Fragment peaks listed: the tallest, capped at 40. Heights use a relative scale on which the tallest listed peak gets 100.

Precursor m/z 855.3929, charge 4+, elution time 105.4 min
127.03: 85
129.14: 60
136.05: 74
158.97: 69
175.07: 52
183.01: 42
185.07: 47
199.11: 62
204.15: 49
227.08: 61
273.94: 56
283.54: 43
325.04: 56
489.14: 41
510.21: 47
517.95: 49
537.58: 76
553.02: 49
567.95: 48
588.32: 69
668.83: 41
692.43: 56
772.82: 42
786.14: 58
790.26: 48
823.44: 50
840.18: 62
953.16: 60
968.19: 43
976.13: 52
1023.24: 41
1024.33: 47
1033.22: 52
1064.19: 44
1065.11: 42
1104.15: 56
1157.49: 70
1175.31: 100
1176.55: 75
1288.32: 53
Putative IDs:
1. GEIDAHEDSFK(+43.01)SADESGQALLAAGHYASDEVR - very low
Neutral mass: 3417.542 Da
Peak assignments: 136.05 -> Imm-Y, 158.97 -> a2+, 175.07 -> y1+, 273.94 -> y2+, 517.95 -> y4+, 976.13 -> y8+, 1033.22 -> y9+, 1104.15 -> y10+, 1175.31 -> y11+, 1288.32 -> y12+

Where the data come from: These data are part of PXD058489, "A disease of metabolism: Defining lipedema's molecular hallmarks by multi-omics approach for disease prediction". Derived from Homo sapiens. Conditions of this sample: run type: fraction series; material: subcutaneous adipose tissue; fraction: gel slice 1. Proteins were subjected to digestion with trypsin. Measurements were performed with Orbitrap Fusion Lumos as the instrument. The fragment scans are low resolution (about ±0.5 m/z).